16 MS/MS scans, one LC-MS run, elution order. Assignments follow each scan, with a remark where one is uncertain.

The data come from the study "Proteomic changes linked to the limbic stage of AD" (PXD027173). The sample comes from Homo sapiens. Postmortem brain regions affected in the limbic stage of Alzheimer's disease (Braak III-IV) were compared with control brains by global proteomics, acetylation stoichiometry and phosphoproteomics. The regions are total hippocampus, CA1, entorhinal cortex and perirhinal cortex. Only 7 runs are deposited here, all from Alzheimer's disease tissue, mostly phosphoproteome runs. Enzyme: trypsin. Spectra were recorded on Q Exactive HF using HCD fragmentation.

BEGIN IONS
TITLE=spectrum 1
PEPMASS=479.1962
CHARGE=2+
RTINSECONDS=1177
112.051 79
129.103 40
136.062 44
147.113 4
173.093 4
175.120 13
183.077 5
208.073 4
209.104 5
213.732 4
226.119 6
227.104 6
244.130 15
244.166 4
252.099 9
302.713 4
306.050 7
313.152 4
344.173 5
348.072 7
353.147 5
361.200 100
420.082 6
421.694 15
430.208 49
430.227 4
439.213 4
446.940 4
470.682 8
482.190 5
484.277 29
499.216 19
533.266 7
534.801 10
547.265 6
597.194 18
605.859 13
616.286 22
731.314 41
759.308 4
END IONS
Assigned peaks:
y1: 175.120
y2: 361.200
y4: 547.265
b2: 244.130
b5: 597.194
y2-NH3: 344.173
y5-H3PO4: 616.286
y6-H3PO4: 731.314
b2-H2O: 226.119
b2-NH3: 227.104
b3-H3PO4: 313.152
b5-H3PO4: 499.216
precursor-H3PO4(2+): 430.208
precursor-NH3(2+): 470.682
Top candidate: KDS[+79.9663]ADWR, high, 99%
Chemical formula: C37H57N12O16P
Precursor error: +2.6 ppm
Share of listed intensity explained: 49%
Neutral mass: 956.378 Da

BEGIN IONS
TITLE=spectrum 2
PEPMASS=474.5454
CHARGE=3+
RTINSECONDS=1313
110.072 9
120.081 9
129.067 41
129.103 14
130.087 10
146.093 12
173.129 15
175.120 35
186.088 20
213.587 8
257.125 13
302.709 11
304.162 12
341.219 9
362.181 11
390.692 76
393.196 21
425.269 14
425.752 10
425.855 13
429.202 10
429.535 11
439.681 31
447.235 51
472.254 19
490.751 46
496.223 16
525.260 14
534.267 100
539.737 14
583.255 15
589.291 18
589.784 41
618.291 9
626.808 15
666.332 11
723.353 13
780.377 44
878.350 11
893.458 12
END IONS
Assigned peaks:
y1: 175.120
y2: 304.162
y8: 878.350
y8(2+): 439.681
y9(2+): 496.223
y10(2+): 539.737
y11(2+): 583.255
b2: 129.067
b3: 257.125
y4-H3PO4: 472.254
y6-H3PO4: 666.332
y7-H3PO4: 723.353
y7-H3PO4(2+): 362.181
y8-H3PO4: 780.377
y8-H3PO4(2+): 390.692
y9-H3PO4: 893.458
y9-H3PO4(2+): 447.235
y10-H3PO4(2+): 490.751
y11-H3PO4(2+): 534.267
y13-H3PO4(2+): 626.808
int. GQ: 186.088
imm H: 110.072
Top candidate: AGQSSLGGGHVS[+79.9663]ER, high, 99%
Chemical formula: C53H89N20O24P
Precursor error: +3.3 ppm
Share of listed intensity explained: 71%
Neutral mass: 1420.614 Da

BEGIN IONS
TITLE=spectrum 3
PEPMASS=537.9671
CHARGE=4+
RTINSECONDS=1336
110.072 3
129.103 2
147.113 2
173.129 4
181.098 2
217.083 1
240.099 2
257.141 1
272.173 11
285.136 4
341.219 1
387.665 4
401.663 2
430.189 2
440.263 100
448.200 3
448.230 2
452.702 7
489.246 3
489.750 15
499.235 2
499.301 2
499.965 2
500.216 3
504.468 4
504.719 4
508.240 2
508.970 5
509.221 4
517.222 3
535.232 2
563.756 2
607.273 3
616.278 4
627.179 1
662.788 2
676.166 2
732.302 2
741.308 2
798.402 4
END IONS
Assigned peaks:
y1: 147.113
y4: 499.301
y8(2+): 508.240
b2: 285.136
b3: 448.200
b4: 535.232
y1-H2O: 129.103
y8-H2O(2+): 499.235
y9-H2O(2+): 563.756
y10-H3PO4(2+): 607.273
b3-H2O: 430.189
b4-H2O: 517.222
a2: 257.141
imm H: 110.072
Top candidate: HFYSSSES[+79.9663]EEEEESHKK, very low, 25%; or HFYSSS[+79.9663]ESEEEEESHKK, very low, 20%; or HFYSS[+79.9663]SESEEEEESHKK, very low, 20%; or HFYSSSESEEEEES[+79.9663]HKK, very low, 15%; or something unlisted, very low, 20%
Localization is not certain.
Neutral mass: 2147.839 Da

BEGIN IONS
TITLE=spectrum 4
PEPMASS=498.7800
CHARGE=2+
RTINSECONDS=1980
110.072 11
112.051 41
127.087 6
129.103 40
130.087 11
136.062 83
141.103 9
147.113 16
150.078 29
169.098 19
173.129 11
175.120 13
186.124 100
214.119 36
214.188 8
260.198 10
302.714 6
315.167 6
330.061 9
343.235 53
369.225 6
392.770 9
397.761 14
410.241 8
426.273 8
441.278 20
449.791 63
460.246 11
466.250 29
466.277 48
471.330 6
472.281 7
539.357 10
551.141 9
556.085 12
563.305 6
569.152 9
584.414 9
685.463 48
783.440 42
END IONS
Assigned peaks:
y1: 147.113
y2: 260.198
y6: 783.440
b2: 214.119
b3: 315.167
y1-H2O: 129.103
y1-NH3: 130.087
y3-H3PO4: 343.235
y4-H3PO4: 471.330
y5-H3PO4: 584.414
y6-H3PO4: 685.463
y7-H3PO4(2+): 392.770
b4-H2O: 410.241
a2: 186.124
precursor-H3PO4(2+): 449.791
Top candidate: NVTLKT[+79.9663]IK, high, 99%
Chemical formula: C41H78N11O15P
Precursor error: +3.8 ppm
Share of listed intensity explained: 51%
Neutral mass: 995.545 Da

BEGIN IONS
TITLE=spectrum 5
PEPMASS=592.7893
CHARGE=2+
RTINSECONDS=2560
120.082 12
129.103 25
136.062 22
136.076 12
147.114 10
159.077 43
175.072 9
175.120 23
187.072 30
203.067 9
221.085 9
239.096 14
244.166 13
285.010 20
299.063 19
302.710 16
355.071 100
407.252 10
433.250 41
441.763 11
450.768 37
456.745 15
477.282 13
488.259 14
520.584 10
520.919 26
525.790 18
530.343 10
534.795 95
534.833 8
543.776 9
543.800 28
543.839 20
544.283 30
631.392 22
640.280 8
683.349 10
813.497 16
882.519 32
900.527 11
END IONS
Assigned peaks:
y1: 175.120
y4: 530.343
y5: 631.392
b2: 187.072
y7-H3PO4: 813.497
y7-H3PO4(2+): 407.252
y8-H3PO4: 900.527
y8-H3PO4(2+): 450.768
b9-H3PO4(2+): 456.745
a2: 159.077
precursor-H3PO4(2+): 543.800
Top candidate: DASS[+79.9663]LTNLKR, fairly high, 95%
Chemical formula: C45H82N15O20P
Precursor error: +3.6 ppm
Share of listed intensity explained: 28%
Neutral mass: 1183.564 Da

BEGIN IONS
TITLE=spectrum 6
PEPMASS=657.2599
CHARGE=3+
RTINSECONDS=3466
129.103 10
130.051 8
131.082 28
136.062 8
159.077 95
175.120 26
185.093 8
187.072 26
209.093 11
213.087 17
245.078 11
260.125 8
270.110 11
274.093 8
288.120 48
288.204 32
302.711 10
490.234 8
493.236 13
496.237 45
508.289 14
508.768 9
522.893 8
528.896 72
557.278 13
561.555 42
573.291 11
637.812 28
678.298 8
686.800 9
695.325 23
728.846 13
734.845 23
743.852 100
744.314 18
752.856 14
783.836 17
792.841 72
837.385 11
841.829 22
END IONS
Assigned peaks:
y1: 175.120
y2: 288.204
y13(2+): 841.829
y13(3+): 561.555
b2: 159.077
b3: 288.120
y8-H3PO4(2+): 493.236
y11-H3PO4(2+): 686.800
y12-H3PO4(2+): 744.314
y13-H3PO4(2+): 792.841
b3-H2O: 270.110
a2: 131.082
a3: 260.125
Top candidate: TGEPDEEEGTFRS[+79.9663]S[+79.9663]IR, low, 50%; or TGEPDEEEGT[+79.9663]FRSS[+79.9663]IR, very low, 25%; or TGEPDEEEGT[+79.9663]FRS[+79.9663]SIR, very low, 10%
Localization is not certain.
Neutral mass: 1968.758 Da

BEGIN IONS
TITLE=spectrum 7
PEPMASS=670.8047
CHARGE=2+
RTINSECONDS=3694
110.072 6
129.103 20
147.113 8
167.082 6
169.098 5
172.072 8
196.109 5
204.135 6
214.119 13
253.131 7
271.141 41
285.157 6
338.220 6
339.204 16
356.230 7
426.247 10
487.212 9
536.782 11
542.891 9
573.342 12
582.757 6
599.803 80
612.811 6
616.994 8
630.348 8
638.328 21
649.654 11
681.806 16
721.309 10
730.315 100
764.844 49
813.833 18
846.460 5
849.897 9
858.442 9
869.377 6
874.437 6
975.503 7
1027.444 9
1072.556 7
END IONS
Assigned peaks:
y1: 147.113
y7: 846.460
y8: 975.503
y9: 1072.556
y9(2+): 536.782
y1-H2O: 129.103
Top candidate: TS[+79.9663]PENETELIK, low, 60%; or T[+79.9663]SPENETELIK, very low, 25%
Localization is not certain.
Neutral mass: 1339.595 Da

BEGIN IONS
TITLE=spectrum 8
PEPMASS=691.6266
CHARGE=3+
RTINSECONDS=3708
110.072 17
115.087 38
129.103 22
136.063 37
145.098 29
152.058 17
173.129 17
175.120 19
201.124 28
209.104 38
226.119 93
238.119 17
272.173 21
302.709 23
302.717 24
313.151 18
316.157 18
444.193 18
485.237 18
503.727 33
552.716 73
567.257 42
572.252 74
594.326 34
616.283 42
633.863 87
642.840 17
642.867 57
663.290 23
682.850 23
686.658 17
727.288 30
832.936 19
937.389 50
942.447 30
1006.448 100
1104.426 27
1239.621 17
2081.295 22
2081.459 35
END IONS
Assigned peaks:
y1: 175.120
y5: 567.257
y6: 727.288
y9: 1104.426
y9(2+): 552.716
b6: 485.237
b7: 616.283
y6-CH4SO: 663.290
y9-H3PO4: 1006.448
y9-H3PO4(2+): 503.727
a2: 145.098
int. PSAG: 313.151
int. PSAGM: 444.193
int. PSAGMQ: 572.252
Top candidate: TAPSAGMQPQPS[+79.9663]LC[+57.0215]SSAM[+15.9949]R, fairly high, 90%
Chemical formula: C79H134N25O32PS3
Precursor error: +2.6 ppm
Share of listed intensity explained: 40%
Neutral mass: 2071.858 Da

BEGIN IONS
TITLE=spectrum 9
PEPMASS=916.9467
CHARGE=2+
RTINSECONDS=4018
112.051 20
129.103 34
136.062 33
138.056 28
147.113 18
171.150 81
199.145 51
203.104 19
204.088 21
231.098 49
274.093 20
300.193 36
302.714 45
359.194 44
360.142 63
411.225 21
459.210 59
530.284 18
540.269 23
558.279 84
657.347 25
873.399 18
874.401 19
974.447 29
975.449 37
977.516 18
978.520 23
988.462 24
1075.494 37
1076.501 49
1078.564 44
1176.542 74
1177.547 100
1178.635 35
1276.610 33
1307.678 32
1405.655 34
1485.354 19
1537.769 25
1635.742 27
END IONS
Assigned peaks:
y1: 147.113
y7: 873.399
y8: 974.447
y9: 1075.494
y10: 1176.542
b2: 199.145
b3: 300.193
b5: 558.279
b6: 657.347
y1-H2O: 129.103
y3-H3PO4: 359.194
y9-H3PO4: 977.516
y10-H3PO4: 1078.564
b4-H2O: 411.225
b5-H2O: 540.269
a2: 171.150
a5: 530.284
int. TT: 203.104
int. TE: 231.098
int. TEE: 360.142
int. VTEE: 459.210
y7+i: 874.401
y9+i: 1076.501
y10+i: 1177.547
Top candidate: VVTEEVTTTTTTIT[+79.9663]EK, fairly high, 90%; or VVTEEVTTTTTT[+79.9663]ITEK, very low, 5%
Localization is not certain.
Chemical formula: C74H130N17O34P
Precursor error: +4.6 ppm
Share of listed intensity explained: 69%
Neutral mass: 1831.879 Da

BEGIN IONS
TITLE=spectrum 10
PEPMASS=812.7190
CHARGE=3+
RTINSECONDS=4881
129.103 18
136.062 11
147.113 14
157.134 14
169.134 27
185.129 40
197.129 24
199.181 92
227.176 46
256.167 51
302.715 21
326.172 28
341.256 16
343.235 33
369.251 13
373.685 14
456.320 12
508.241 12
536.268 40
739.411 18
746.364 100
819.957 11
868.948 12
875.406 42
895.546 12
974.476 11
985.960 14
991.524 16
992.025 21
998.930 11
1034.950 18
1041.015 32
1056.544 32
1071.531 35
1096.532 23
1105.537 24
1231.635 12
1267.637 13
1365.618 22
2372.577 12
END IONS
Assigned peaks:
y7: 746.364
y7(2+): 373.685
y8: 875.406
y9: 974.476
y10: 1071.531
y10(2+): 536.268
y18(2+): 998.930
b2: 185.129
b3: 256.167
b4: 369.251
b13: 1365.618
b13-H3PO4: 1267.637
a2: 157.134
a4: 341.256
int. PVE: 326.172
Top candidate: IAAIASMKS[+79.9663]PEADPVEPAC[+57.0215]GVSR, medium, 75%; or IAAIAS[+79.9663]MKSPEADPVEPAC[+57.0215]GVSR, very low, 15%
Localization is not certain.
Neutral mass: 2435.135 Da

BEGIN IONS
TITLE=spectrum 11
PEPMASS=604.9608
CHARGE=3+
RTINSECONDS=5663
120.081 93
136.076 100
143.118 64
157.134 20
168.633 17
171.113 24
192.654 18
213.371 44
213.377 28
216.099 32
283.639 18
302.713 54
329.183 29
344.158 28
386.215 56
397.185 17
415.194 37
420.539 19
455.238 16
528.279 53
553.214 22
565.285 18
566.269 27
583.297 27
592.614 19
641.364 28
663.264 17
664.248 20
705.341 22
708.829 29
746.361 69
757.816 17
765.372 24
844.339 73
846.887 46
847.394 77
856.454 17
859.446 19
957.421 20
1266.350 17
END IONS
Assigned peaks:
y3: 386.215
y4: 553.214
y6: 844.339
y7: 957.421
b2: 216.099
b3: 344.158
b4: 415.194
b5: 528.279
b6: 641.364
b8: 856.454
y4-H3PO4: 455.238
y5-H3PO4: 583.297
y5-H2O: 663.264
y5-NH3: 664.248
y6-H3PO4: 746.361
y7-H3PO4: 859.446
b4-H2O: 397.185
int. LSQ: 329.183
imm Y: 136.076
Top candidate: TNQAILSQLYQS[+79.9663]PNR, high, 99%
Chemical formula: C74H122N23O28P
Precursor error: +2.1 ppm
Share of listed intensity explained: 49%
Neutral mass: 1811.861 Da

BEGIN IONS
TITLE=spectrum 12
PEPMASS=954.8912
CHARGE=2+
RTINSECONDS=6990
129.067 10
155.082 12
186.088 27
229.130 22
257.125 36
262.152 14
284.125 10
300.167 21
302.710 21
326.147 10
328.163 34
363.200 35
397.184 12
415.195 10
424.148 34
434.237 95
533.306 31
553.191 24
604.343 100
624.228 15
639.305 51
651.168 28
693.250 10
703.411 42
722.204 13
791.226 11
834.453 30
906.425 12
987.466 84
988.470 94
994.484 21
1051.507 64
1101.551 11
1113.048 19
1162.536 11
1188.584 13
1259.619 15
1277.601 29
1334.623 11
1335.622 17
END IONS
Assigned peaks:
y9: 987.466
b5: 651.168
b6: 722.204
b4-H3PO4: 424.148
b5-H3PO4: 553.191
b6-H3PO4: 624.228
b7-H2O: 791.226
y9+i: 988.470
Top candidate: [-17.0265]-QNS[+79.9663]EEASLPGEDIVDDK, fairly high, 90%
Chemical formula: C75H118N19O37P
Precursor error: +0.3 ppm
Share of listed intensity explained: 26%
Neutral mass: 1907.768 Da

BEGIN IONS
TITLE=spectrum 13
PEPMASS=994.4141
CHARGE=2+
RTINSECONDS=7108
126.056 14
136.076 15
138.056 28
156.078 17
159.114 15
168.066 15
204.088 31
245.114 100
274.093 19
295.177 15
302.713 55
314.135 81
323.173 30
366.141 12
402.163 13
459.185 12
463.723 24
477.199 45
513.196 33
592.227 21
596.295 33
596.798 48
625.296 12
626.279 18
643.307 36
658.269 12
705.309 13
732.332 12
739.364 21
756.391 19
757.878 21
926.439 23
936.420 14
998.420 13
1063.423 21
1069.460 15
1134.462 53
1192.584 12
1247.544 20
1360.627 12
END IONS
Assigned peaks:
y2: 245.114
b4: 459.185
b6: 643.307
b7: 756.391
y3-H3PO4: 314.135
y4-H3PO4: 477.199
y5-H3PO4: 592.227
y6-H3PO4: 705.309
y9-H3PO4: 1063.423
y10-H3PO4: 1134.462
y11-H3PO4: 1247.544
y12-H3PO4: 1360.627
b5-NH3: 513.196
b6-H2O: 625.296
b6-NH3: 626.279
b7-NH3: 739.364
int. NSEA: 402.163
imm Y: 136.076
Top candidate: QNSEALIANDELDYS[+79.9663]PE, high, 99%
Chemical formula: C80H123N20O37P
Precursor error: +2.1 ppm
Share of listed intensity explained: 53%
Neutral mass: 1986.814 Da

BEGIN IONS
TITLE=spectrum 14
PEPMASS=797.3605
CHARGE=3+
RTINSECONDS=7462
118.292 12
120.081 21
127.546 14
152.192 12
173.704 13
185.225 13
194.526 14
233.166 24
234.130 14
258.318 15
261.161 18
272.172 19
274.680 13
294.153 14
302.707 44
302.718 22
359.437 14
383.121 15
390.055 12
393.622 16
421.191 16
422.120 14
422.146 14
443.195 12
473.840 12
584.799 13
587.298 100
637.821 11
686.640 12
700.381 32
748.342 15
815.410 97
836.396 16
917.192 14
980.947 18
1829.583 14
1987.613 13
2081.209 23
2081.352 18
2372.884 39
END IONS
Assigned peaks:
y2: 272.172
y5: 587.298
y5(2+): 294.153
y6: 700.381
y7: 815.410
b2: 261.161
b3: 421.191
y15-H3PO4(2+): 836.396
a2: 233.166
imm F: 120.081
Top candidate: FIC[+57.0215]VTPTTC[+57.0215]S[+79.9663]NTIDLPMSPR, low, 40%; or FIC[+57.0215]VTPTTC[+57.0215]SNT[+79.9663]IDLPMSPR, very low, 20%; or FIC[+57.0215]VTPTT[+79.9663]C[+57.0215]SNTIDLPMSPR, very low, 15%; or FIC[+57.0215]VTPT[+79.9663]TC[+57.0215]SNTIDLPMSPR, very low, 10%; or something unlisted, very low, 15%
Localization is not certain.
Neutral mass: 2389.060 Da

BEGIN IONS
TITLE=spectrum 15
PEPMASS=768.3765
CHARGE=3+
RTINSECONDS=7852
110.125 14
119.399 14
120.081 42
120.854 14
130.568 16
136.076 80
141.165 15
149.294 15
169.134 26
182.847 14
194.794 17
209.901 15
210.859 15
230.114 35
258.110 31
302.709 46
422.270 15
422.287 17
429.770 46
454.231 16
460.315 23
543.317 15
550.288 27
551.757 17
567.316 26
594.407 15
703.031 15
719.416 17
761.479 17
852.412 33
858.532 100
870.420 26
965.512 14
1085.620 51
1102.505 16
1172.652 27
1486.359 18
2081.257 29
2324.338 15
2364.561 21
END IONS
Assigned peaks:
y4: 460.315
y7: 761.479
y8: 858.532
y8(2+): 429.770
b2: 258.110
b4: 454.231
b5: 567.316
b8: 870.420
y11-H3PO4: 1085.620
y11-H3PO4(2+): 543.317
y12-H3PO4: 1172.652
b5-NH3: 550.288
b8-H2O: 852.412
b10-H2O: 1102.505
a2: 230.114
imm Y: 136.076
Top candidate: QEPVITDSYSGS[+79.9663]TPSITSLIK, medium, 65%; or QEPVITDSYSGST[+79.9663]PSITSLIK, very low, 20%; or something unlisted, very low, 15%
Localization is not certain.
Neutral mass: 2302.108 Da

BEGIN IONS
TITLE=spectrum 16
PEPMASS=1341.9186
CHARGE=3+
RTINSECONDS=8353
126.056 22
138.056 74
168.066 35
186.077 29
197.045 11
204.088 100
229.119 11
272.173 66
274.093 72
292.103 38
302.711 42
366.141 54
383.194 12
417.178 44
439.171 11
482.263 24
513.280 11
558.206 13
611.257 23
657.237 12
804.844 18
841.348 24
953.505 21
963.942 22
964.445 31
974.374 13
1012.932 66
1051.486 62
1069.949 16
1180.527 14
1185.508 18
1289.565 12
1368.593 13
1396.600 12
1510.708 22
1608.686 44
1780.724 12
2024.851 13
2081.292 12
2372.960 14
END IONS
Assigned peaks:
y2: 272.173
y3: 439.171
y5: 611.257
y7: 841.348
y9: 1051.486
y10: 1180.527
y12: 1396.600
y14: 1608.686
y14(2+): 804.844
y16: 1780.724
y18: 2024.851
y18(2+): 1012.932
y19(2+): 1069.949
b2: 229.119
b12: 1289.565
y5-H3PO4: 513.280
y9-H3PO4: 953.505
y14-H3PO4: 1510.708
y18-H3PO4(2+): 963.942
b4-H2O: 383.194
b5-H2O: 482.263
int. PFGD: 417.178
int. PDSEE: 558.206
y18-H3PO4(2+)+i: 964.445
Top candidate: DLATVNSNPFDDPDAAELNPFGDPDSEEPITETAS[+79.9663]PR, fairly high, 90%
Chemical formula: C168H252N43O70P
Precursor error: +3.0 ppm
Share of listed intensity explained: 52%
Neutral mass: 4022.734 Da